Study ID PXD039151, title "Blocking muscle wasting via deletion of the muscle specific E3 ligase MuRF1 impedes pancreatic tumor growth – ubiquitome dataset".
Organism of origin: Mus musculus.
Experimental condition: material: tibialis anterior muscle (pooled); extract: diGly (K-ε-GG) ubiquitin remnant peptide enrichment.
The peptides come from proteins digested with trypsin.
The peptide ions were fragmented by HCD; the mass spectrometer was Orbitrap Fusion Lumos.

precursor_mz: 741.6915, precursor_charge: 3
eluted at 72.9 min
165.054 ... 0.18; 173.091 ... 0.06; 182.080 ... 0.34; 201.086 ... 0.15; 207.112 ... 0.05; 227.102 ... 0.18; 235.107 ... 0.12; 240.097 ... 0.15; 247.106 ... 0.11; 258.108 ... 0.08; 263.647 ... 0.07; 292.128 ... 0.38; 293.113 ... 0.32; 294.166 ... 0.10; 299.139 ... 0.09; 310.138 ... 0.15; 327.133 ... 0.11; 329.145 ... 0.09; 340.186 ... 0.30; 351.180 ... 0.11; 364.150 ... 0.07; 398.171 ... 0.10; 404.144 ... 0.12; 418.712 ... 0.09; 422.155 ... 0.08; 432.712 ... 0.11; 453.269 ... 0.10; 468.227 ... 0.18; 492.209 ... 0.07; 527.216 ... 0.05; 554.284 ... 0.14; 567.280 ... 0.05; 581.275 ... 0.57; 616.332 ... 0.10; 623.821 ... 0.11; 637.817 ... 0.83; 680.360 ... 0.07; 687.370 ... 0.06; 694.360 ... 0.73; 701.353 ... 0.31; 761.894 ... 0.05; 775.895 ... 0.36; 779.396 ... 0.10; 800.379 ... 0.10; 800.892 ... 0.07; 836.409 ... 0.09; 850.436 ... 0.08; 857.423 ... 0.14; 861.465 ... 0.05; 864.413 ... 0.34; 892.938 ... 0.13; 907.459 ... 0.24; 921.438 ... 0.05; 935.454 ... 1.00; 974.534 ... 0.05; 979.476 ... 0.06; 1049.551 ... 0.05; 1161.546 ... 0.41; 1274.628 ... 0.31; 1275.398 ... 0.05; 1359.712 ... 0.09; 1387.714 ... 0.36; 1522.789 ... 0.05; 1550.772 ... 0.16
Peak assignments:
182.08: y1
310.14: y2
294.17: b2
554.28: b4
701.35: b5
351.18: b5++
864.41: b6
432.71: b6++
935.45: b7
468.23: b7++
1161.55: b9
581.28: b9++
1274.63: b10
637.82: b10++
1387.71: b11
694.36: b11++
1550.77: b12
775.90: b12++
857.42: b13++
892.94: b14++
292.13: y2-H2O
293.11: y2-NH3
422.16: y3-NH3
492.21: y4-H2O
907.46: a7
1359.71: a11
1522.79: a12
173.09: int(AE-CO)
201.09: int(AE)
207.11: int(YA-CO)
227.10: int(PE)
235.11: int(YA)
240.10: int(EQ-H2O)
258.11: int(EQ)
299.14: int(YY-CO)
327.13: int(YY)
329.15: int(AEQ)
340.19: int(PEL)
364.15: int(YAE)
398.17: int(YYA)
453.27: int(PELL)
527.22: int(YYAE)
616.33: int(PELLY)
779.40: int(PELLYY)
Hits:
* RHPYFYAPELLYYAEQY (confidence 99%)
Modifications: none | Elemental formula: C109H143N23O28 | Calculated mass: 2222.0473 Da | Mass error: +2.4 ppm | Intensity explained: 87% | From protein: Albumin (Alb, P07724) | Residues: 169-185 | Measured neutral mass: 2222.053 Da | Cleavage: one end was not made by the enzyme | Order taken from the database: R1-H2, P3-Y4, P8-E9